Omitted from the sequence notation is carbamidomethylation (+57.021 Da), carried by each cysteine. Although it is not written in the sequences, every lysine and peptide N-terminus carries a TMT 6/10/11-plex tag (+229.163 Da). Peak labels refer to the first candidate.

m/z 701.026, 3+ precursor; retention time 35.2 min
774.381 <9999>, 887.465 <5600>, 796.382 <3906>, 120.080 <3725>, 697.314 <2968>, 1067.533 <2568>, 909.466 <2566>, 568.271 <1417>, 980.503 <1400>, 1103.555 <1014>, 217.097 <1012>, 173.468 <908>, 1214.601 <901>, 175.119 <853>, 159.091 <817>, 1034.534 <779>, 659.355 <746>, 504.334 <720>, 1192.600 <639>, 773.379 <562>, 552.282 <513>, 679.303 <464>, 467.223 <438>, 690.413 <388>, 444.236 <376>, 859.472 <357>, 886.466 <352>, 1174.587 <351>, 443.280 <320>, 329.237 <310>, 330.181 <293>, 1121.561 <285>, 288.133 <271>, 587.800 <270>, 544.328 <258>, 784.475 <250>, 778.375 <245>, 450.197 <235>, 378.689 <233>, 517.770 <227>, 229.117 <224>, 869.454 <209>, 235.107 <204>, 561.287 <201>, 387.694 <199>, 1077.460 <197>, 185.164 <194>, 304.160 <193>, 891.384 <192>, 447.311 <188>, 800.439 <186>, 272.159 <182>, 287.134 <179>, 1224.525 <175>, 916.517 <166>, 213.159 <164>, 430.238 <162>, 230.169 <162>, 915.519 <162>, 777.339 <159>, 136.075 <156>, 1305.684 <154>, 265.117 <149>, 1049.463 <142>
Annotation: 175.119 is y1+ +R | 304.160 is y2+ +E | 467.223 is y3+ +Y | 568.271 is y4+ +T | 697.314 is y5+ +E | 796.382 is y6+ +V | 909.466 is y7+ +L | 980.503 is y8+ +A | 1067.533 is y9+ +S | 1214.601 is y10+ +F | 329.237 is b1+ +V | 443.280 is b2+ +N | 544.328 is b3+ +T | 659.355 is b4+ +D | 774.381 is b5+ +D | 887.465 is b6+ +I | 1034.534 is b7+ +F | 1121.561 is b8+ +S | 1192.600 is b9+ +A | 1305.684 is b10+ +L | 287.134 is y2-NH3+ | 450.197 is y3-NH3+ | 679.303 is y5-H2O+ | 778.375 is y6-H2O+ | 869.454 is b6-H2O+ | 1103.555 is b8-H2O+ | 1174.587 is b9-H2O+ | 859.472 is a6+ | 185.164 is int LV-CO | 213.159 is int LV | 217.097 is int FS-H2O | 229.117 is int DI | 235.107 is int FS | 265.117 is int TY | 272.159 is int SAL | 120.080 is imm F | 136.075 is imm Y | 230.169 is tag ion
Sequences that fit:
#1 VNTDDIFSALVETYER 99%
Mods: only the fixed ones; Molecular formula: C90[13C]4H146N21[15N]O32; Calculated mass: 2100.0578 Da; Backbone bonds with an ion: 15 of 15; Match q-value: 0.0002; Measured neutral mass: 2100.056 Da; Order taken from the database: none

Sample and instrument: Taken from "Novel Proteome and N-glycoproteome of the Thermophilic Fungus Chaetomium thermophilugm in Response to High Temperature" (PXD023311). Source species: Thermochaetoides thermophila. Experimental condition: strain: CGMCC 3.17990; material: mycelium; medium: CCM medium; time: 3 days growth; temperature: 30, 50 and 55 °C mixed in one TMT set; fraction: 15. For digestion, trypsin was used. Acquisition details: instrument Q Exactive Plus, fragmentation HCD.